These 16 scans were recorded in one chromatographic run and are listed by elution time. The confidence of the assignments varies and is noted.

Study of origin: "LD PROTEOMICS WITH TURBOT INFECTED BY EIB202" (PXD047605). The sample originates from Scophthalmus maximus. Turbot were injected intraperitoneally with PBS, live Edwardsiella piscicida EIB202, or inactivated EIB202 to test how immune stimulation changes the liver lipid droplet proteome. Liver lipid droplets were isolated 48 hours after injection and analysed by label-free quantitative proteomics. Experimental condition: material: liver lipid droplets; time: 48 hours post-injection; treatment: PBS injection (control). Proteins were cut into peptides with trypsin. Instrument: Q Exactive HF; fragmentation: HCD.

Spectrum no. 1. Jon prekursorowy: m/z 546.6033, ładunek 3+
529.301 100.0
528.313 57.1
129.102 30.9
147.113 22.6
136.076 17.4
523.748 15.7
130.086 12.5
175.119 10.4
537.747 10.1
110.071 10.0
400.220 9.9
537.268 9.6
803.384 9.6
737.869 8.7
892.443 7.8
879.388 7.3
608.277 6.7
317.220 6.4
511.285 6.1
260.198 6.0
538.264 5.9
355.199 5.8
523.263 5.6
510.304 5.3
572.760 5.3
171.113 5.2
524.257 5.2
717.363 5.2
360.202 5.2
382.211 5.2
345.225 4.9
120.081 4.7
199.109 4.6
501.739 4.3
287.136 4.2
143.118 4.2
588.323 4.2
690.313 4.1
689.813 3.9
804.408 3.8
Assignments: y(1) +K at 147.113; y(2) +I at 260.198; y(12) 2+ at 737.869; b(7) at 879.388; b(9) 2+ +QH at 572.760; b(10) 2+ +A at 608.277; b(11) 2+ +Y at 689.813; y(1)-H2O at 129.102; y(1)-NH3 at 130.086; Imm-H at 110.071; Imm-Y at 136.076; b(11) 2+ isotope at 690.313
Candidates:
  YTDRVEDQHAYIK (99%)
Precursor mass error: +2.2 ppm; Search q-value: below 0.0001; Residues whose order the peaks leave open: T2-D7, Q8-H9

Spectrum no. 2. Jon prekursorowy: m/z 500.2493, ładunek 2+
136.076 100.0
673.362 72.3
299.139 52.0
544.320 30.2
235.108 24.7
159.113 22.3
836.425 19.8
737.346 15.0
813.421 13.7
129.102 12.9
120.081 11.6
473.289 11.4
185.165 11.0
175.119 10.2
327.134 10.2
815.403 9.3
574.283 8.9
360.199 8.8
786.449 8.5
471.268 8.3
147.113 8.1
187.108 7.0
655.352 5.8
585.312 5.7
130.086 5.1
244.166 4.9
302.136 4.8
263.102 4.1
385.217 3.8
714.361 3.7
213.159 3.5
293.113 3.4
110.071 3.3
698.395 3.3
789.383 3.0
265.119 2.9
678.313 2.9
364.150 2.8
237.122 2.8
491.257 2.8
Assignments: y(1) +R at 175.119; y(3) +AN at 360.199; y(5) +AL at 544.320; y(6) +E at 673.362; y(7) +Y at 836.425; b(2) +YY at 327.134; y(6)-H2O at 655.352; a(2) at 299.139; internal-YE-CO at 265.119; internal-YE at 293.113; internal-YEA at 364.150; Imm-Y at 136.076
Candidates:
  YYEALANR (99%)
Precursor mass error: +1.9 ppm; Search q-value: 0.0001; Residues whose order the peaks leave open: A4-L5, A6-N7

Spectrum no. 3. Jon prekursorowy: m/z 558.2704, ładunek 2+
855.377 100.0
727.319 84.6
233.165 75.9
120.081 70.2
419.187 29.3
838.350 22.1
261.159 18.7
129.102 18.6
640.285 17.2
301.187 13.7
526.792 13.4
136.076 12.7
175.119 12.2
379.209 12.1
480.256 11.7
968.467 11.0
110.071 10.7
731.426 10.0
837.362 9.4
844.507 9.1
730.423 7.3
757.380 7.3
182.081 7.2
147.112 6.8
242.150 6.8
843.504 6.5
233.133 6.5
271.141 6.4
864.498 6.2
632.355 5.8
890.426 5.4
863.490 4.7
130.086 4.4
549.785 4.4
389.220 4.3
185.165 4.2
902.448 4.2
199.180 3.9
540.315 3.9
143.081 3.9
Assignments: y(1) +R at 175.119; y(3) +GF at 379.209; y(4) +T at 480.256; y(5) +C[Carbamidomethyl] at 640.285; y(6) +S at 727.319; y(7) +Q at 855.377; y(8) +L at 968.467; b(2) +FL at 261.159; b(3) +Q at 389.220; y(7)-H2O at 837.362; y(7)-NH3 at 838.350; y(7)-H2O 2+ at 419.187; a(2) at 233.165; internal-LQ at 242.150; Imm-F at 120.081
Candidates:
  FLQSC[Carbamidomethyl]TGFR (99%)
Precursor mass error: +2.9 ppm; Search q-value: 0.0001; Residues whose order the peaks leave open: G7-F8

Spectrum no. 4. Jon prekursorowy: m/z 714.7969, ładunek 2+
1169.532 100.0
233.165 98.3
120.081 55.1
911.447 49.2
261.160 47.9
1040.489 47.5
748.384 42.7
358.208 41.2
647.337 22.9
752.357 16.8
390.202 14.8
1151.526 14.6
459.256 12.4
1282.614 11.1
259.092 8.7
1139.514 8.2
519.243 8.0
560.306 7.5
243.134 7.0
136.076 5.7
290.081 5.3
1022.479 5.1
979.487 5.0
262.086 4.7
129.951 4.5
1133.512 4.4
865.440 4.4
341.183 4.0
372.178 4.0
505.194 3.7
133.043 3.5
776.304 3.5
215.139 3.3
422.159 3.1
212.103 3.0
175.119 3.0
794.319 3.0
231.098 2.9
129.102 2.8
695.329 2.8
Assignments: y(1) +R at 175.119; y(5) at 695.329; y(6) +G at 752.357; y(7) +L at 865.440; y(8) +N at 979.487; y(9) +C[Carbamidomethyl] at 1139.514; b(2) +C[Carbamidomethyl]E at 290.081; a(1) at 133.043; a(2) at 262.086; Imm-Y at 136.076
Candidates:
  C[Carbamidomethyl]EC[Carbamidomethyl]NLGYELDR (90%)
Precursor mass error: -1.2 ppm; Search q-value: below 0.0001; Residues whose order the peaks leave open: C1-E2, Y7-D10
Apparently also in the isolation window: FLEEYTSTTPNK, charge 2, m/z 715.34; its peaks: b(2) at 261.160; y(3) at 358.208; b(3) at 390.202; y(4) at 459.256; b(4) at 519.243; y(5) at 560.306; y(6) at 647.337; y(7) at 748.384; y(8) at 911.447; y(9) at 1040.489; b(10) at 1169.532; y(11) at 1282.614

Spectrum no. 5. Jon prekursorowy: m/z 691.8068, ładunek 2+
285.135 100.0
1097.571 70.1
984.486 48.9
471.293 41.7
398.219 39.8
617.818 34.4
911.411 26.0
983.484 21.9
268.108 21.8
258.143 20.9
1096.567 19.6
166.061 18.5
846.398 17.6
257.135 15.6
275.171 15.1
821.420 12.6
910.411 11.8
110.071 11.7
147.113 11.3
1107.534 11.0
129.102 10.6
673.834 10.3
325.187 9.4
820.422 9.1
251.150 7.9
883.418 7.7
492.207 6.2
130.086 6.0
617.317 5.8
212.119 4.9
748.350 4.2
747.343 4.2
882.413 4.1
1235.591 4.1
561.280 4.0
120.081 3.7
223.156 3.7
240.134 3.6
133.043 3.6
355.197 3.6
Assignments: y(4) at 492.207; y(7) +PEK at 846.398; Imm-F at 120.081; Imm-C(cam) at 133.043
Candidates:
  AGC[Carbamidomethyl]TFPEKPDFN (60%)
Apparently also in the isolation window: FHLYEGYPVQK, charge 2, m/z 690.85; its peaks: y(1) at 147.113; y(2) at 275.171; b(2) at 285.135; b(3) at 398.219; y(4) at 471.293; b(4) at 561.280; b(6) at 747.343; y(7) at 820.422; b(7) at 910.411; y(8) at 983.484; y(9) at 1096.567

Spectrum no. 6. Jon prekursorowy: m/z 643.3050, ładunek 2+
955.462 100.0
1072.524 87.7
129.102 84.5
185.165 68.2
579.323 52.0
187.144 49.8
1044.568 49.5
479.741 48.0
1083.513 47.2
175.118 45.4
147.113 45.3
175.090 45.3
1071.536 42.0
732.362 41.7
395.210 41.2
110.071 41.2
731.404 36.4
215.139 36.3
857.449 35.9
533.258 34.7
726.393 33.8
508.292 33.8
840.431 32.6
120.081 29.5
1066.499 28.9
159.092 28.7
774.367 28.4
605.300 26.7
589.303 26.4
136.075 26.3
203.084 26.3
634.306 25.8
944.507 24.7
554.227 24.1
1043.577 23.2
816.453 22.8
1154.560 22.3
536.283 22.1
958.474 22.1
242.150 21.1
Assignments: y(1) +K at 147.113; y(5) at 589.303; y(1)-H2O at 129.102; parent-H2O 2+ at 634.306
Candidates:
  [Gln->pyro-Glu]-QVSDNGLPVDMK (60%)

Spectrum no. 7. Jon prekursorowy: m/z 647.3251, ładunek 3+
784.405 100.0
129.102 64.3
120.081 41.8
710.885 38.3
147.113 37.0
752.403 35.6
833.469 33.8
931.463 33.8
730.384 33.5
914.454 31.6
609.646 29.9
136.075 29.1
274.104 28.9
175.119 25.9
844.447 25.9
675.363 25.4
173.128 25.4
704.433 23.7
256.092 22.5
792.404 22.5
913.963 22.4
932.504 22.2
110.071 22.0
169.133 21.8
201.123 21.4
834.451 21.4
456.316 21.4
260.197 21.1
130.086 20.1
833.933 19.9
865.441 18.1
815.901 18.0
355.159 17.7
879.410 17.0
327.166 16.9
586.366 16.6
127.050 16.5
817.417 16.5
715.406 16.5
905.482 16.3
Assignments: y(1) +K at 147.113; y(2) +L at 260.197; y(4) +PV at 456.316; y(6) +TF at 704.433; y(7) +E at 833.469; y(12) 2+ at 675.363; y(13) 2+ +A at 710.885; y(14) 2+ +M[Oxidation] at 784.405; y(15) 2+ +V at 833.933; b(3) +GDT at 274.104; y(1)-H2O at 129.102; y(1)-NH3 at 130.086; y(5)-NH3 at 586.366; y(14)-CH4SO 2+ at 752.403; b(3)-H2O at 256.092; b(4)-H2O at 355.159; internal-TV-CO at 173.128; internal-TV at 201.123; Imm-F at 120.081
Candidates:
  GDTVM[Oxidation]ASSDKVETFPVLK (99%)
Precursor mass error: -3.8 ppm; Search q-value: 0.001; Residues whose order the peaks leave open: G1-T3, S7-V11, T13-F14, P15-V16

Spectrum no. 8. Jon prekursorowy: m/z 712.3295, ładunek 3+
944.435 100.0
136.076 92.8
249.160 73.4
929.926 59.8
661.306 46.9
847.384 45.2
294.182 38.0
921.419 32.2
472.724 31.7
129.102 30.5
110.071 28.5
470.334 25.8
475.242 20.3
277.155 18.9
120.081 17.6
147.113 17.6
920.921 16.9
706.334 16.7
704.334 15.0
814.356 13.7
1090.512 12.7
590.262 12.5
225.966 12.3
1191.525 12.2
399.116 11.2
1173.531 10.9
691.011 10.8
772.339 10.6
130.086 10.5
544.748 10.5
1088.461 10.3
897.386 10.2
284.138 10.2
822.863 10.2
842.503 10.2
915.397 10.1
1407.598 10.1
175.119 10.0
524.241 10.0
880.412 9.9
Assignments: y(1) +R at 175.119; y(3) +NW at 475.242; y(4) +D at 590.262; y(5) +A at 661.306; y(6) +W at 847.384; y(7) +P at 944.435; y(7) 2+ at 472.724; y(12) 2+ at 772.339; y(13) 2+ +T at 822.863; y(15) 2+ +TL at 929.926; b(2) +YL at 277.155; b(9) at 1090.512; b(10) +T at 1191.525; y(15)-H2O 2+ at 920.921; y(15)-NH3 2+ at 921.419; b(10)-H2O at 1173.531; a(2) at 249.160; parent-H2O 3+ at 706.334; internal-PW at 284.138; Imm-H at 110.071; Imm-Y at 136.076
Candidates:
  YLTLTHSC[Carbamidomethyl]NTPWADNWR (99%)
Precursor mass error: -1.1 ppm; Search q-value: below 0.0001; Residues whose order the peaks leave open: Y1-L2, T3-L4, H6-N9, N15-W16

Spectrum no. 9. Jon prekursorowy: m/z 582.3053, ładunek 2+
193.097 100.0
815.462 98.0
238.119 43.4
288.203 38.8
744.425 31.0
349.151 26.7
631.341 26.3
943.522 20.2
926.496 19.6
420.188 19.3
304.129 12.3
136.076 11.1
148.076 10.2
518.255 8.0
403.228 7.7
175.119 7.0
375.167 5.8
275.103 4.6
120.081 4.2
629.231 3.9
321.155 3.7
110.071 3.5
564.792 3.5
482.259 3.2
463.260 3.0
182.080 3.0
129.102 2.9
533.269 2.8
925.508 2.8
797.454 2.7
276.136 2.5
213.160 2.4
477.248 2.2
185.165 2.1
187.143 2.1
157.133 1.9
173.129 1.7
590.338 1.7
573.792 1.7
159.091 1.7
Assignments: y(1) +R at 175.119; y(2) +L at 288.203; y(3) +D at 403.228; y(4) +D at 518.255; y(5) +L at 631.341; y(6) +L at 744.425; b(3) +YQQ at 420.188; b(4) +L at 533.269; b(2)-NH3 at 275.103; parent-NH3 2+ at 573.792; Imm-Y at 136.076
Candidates:
  YQQLLDDLR (99%)
Precursor mass error: -1.9 ppm; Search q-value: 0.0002; Residues whose order the peaks leave open: Y1-Q3

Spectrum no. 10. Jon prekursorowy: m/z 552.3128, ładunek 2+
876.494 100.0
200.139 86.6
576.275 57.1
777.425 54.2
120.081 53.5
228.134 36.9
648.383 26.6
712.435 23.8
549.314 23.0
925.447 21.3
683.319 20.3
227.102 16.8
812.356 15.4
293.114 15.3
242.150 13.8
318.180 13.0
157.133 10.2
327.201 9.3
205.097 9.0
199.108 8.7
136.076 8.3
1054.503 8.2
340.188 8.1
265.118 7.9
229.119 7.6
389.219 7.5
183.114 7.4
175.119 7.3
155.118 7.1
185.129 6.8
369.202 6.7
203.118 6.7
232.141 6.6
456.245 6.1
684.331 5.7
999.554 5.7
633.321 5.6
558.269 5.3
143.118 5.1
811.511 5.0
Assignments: y(1) +R at 175.119; y(2) +G at 232.141; y(5) +FVA at 549.314; y(6) +V at 648.383; y(7) +E at 777.425; y(7) 2+ at 389.219; y(8) +V at 876.494; b(2) +NI at 228.134; b(3) +V at 327.201; b(4) +E at 456.245; a(2) at 200.139; internal-VE at 229.119; internal-FVA at 318.180; Imm-F at 120.081
Candidates:
  NIVEVFVAGR (99%)
Precursor mass error: -2.2 ppm; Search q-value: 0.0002; Residues whose order the peaks leave open: N1-I2, F6-A8

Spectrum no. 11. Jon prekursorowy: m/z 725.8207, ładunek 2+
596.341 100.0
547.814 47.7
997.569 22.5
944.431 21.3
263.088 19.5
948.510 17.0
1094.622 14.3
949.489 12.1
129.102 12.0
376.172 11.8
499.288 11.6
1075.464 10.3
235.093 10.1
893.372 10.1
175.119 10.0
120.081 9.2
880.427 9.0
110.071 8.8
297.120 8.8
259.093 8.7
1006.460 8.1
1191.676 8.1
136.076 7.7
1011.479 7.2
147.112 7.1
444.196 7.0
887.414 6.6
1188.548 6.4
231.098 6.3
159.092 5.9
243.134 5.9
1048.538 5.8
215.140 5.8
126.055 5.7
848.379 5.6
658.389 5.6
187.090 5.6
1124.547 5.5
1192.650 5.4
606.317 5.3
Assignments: y(1) +R at 175.119; y(7) at 887.414; y(8) +G at 944.431; y(9) +M at 1075.464; y(10) +L at 1188.548; b(2) +MM at 263.088; b(3) +L at 376.172; y(8)-CH4SO at 880.427; y(9)-CH4SO at 1011.479; a(2) at 235.093; Imm-F at 120.081; Imm-Y at 136.076
Candidates:
  MMLMGPM[Oxidation]TGFYR (90%)
Precursor mass error: -0.6 ppm; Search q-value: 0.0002; Residues whose order the peaks leave open: P6-Y11
Apparently also in the isolation window: EEPPPEIAAEVLR, charge 2, m/z 725.38; its peaks: b(2) at 259.093; y(6) at 658.389; y(9) at 997.569; y(10) at 1094.622; y(11) at 1191.676

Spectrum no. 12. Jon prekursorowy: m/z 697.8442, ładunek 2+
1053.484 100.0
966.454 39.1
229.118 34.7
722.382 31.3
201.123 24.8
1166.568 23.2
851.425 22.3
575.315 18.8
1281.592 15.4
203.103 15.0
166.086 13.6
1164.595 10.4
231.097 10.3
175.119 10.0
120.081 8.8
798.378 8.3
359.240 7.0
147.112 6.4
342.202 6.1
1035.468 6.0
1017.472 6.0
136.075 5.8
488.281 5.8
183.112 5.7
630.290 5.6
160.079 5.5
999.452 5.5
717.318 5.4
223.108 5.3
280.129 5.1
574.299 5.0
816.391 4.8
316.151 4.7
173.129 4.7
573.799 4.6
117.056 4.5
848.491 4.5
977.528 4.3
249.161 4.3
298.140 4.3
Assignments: y(1) +R at 175.119; y(3) +AI at 359.240; y(4) +E at 488.281; y(5) +S at 575.315; y(6) +F at 722.382; y(7) +E at 851.425; y(8) +D at 966.454; y(9) +S at 1053.484; y(10) +I at 1166.568; y(11) +D at 1281.592; b(2) +LD at 229.118; b(3) +I at 342.202; y(9)-H2O at 1035.468; a(2) at 201.123; internal-DIS-H2O at 298.140; internal-DIS at 316.151; Imm-F at 120.081
Candidates:
  LDISDEFSEAIR (99%)
Precursor mass error: +0.9 ppm; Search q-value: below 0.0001; Residues whose order the peaks leave open: A10-I11

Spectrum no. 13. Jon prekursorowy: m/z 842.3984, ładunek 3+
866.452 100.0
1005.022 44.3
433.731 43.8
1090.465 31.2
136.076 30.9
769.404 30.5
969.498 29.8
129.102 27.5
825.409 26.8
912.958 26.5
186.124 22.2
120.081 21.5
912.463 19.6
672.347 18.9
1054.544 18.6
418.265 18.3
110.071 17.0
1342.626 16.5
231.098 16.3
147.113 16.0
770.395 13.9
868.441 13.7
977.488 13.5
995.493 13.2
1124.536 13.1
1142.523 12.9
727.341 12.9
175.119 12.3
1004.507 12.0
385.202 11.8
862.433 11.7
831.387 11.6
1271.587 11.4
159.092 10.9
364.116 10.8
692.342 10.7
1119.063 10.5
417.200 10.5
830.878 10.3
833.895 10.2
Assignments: y(1) +K at 147.113; y(5) at 672.347; y(6) +P at 769.404; y(6) 2+ at 385.202; y(7) +P at 866.452; y(7) 2+ at 433.731; y(8) +E at 995.493; y(9) +E at 1124.536; b(3) +M[Oxidation]SE at 364.116; b(8) at 1090.465; y(1)-H2O at 129.102; y(8)-H2O at 977.488; Imm-W at 159.092
Candidates:
  M[Oxidation]SEWKPWEPLTEEPPPNQWK (90%)
Precursor mass error: +0.0 ppm; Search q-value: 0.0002; Residues whose order the peaks leave open: M1-E3, W4-E8, P9-T11, P16-W19

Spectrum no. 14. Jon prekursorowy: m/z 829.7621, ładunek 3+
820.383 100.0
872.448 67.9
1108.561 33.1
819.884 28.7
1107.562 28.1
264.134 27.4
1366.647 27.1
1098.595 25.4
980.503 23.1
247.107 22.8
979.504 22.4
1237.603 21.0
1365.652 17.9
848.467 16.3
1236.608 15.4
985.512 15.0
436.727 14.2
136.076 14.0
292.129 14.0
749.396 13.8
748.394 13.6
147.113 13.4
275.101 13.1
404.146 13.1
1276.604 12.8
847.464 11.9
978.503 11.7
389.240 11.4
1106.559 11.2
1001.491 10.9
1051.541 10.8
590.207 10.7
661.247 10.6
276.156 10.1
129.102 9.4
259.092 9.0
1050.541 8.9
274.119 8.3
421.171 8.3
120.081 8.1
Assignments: y(7) at 872.448; y(7) 2+ at 436.727; y(8) +E at 1001.491; y(11) +SST at 1276.604; b(9) at 985.512; b(10) +I at 1098.595; Imm-F at 120.081
Candidates:
  SFVVSHITNILSSTEPETQELR (60%)
Apparently also in the isolation window: QYEEGAMVDMLLEK, charge 2, m/z 828.38; its peaks: y(1) at 147.113; y(2) at 276.156; b(2) at 292.129; y(3) at 389.240; b(3) at 421.171; y(6) at 748.394; y(7) at 847.464; y(8) at 978.503; y(10) at 1106.559

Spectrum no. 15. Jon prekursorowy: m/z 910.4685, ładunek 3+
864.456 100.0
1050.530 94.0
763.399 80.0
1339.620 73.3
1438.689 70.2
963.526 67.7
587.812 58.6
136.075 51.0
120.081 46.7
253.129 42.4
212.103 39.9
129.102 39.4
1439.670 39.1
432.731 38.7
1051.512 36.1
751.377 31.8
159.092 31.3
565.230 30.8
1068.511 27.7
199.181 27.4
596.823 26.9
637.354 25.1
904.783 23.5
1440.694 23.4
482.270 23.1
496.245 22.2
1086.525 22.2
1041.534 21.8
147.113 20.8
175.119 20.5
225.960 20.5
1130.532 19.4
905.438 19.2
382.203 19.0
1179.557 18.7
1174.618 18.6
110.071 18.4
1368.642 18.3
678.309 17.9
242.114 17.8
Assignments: y(1) +K at 147.113; y(4) +EC[Carbamidomethyl]E at 565.230; y(5) +I at 678.309; y(8) +NYL at 1068.511; y(11) +DGV at 1339.620; y(12) +V at 1438.689; b(7) at 751.377; b(8) +L at 864.456; b(8) 2+ at 432.731; b(9) +V at 963.526; b(9) 2+ at 482.270; b(11) 2+ +QT at 596.823; y(1)-H2O at 129.102; b(11)-H2O at 1174.618; b(11)-H2O 2+ at 587.812; b(12)-H2O 2+ at 637.354; parent-NH3 3+ at 904.783; Imm-H at 110.071; Imm-Y at 136.075
Candidates:
  LGHSEVQLVQTVVDGVNYLIEC[Carbamidomethyl]EK (90%)
Precursor mass error: +3.5 ppm; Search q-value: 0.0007; Residues whose order the peaks leave open: L1-Q7, Q10-T11, D14-V16, N17-L19, E21-E23

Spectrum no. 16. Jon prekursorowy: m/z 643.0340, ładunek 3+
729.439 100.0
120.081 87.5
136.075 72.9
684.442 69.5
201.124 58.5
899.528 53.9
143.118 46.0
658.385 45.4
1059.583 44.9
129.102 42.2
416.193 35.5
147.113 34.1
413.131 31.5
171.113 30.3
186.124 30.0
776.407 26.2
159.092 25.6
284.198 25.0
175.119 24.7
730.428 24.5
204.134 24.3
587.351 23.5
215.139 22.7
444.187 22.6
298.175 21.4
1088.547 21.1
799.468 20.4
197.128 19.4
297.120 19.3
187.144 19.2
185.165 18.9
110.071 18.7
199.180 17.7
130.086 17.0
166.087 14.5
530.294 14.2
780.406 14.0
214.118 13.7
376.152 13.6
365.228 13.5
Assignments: y(1) +K at 147.113; y(2) +G at 204.134; y(6) at 587.351; y(7) +A at 658.385; y(10) +GLA at 899.528; b(2) +VA at 171.113; b(3) +I at 284.198; y(1)-H2O at 129.102; y(1)-NH3 at 130.086; y(2)-H2O at 186.124; a(2) at 143.118; internal-AAA at 214.118
Candidates:
  VAIVTASTDGIGLAAAQALGK (90%)
Precursor mass error: +0.8 ppm; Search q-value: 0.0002; Residues whose order the peaks leave open: V1-A2, V4-I11, G12-A14, A16-L19